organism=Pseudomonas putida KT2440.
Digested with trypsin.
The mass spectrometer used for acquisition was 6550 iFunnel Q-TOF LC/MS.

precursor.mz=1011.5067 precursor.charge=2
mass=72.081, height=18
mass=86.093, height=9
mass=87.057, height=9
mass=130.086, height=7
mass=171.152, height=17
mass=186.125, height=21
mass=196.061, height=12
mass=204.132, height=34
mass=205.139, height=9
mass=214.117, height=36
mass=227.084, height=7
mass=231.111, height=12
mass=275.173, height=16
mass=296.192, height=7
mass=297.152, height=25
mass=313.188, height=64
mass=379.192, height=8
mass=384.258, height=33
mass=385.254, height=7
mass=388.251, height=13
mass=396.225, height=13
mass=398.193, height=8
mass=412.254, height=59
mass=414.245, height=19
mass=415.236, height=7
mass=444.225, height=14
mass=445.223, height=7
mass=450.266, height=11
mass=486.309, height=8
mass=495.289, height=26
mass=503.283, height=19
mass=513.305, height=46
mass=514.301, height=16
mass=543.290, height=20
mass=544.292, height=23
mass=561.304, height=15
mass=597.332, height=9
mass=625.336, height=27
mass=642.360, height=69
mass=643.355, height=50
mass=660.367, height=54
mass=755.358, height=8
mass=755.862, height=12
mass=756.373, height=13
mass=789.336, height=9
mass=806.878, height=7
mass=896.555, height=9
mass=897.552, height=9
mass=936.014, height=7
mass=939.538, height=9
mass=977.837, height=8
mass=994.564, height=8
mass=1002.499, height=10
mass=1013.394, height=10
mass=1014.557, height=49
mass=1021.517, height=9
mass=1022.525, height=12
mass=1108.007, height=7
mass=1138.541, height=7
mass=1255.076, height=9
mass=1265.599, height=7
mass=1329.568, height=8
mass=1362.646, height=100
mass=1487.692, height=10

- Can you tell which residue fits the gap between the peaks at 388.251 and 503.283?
  The difference is 115.032, which corresponds to aspartate (D), residue mass 115.027.

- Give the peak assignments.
  204.132 = y2 +GK; 275.173 = y3 +A; 388.251 = y4 +L; 503.283 = y5 +D; 1021.517 = y9; 1265.599 = y11 +ED; 1362.646 = y12 +P; 755.358 = y13^2+ +F; 313.188 = b3 +VVN; 412.254 = b4 +V; 513.305 = b5 +T; 660.367 = b6 +F; 130.086 = y1-17; 495.289 = b5-18; 642.360 = b6-18; 643.355 = b6-17; 171.152 = a2; 384.258 = a4; 1002.499 = p-18^2+; 214.117 = int VN; 72.081 = Imm-V; 755.862 = y13^2+ 13C

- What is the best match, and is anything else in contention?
  VVNVTFPEDYQNLDLAGK
Probability correct: 0.98

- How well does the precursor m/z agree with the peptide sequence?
  The calculated m/z is 1011.5126, so the error is -5.8 ppm.

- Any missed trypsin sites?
  None present.

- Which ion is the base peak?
  Assignment for m/z 1362.646: y12, i.e. the last 12 residues (PEDYQNLDLAGK), charge 1+.

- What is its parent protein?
  Trigger factor (tig, Q88KJ1), residues 212 to 229.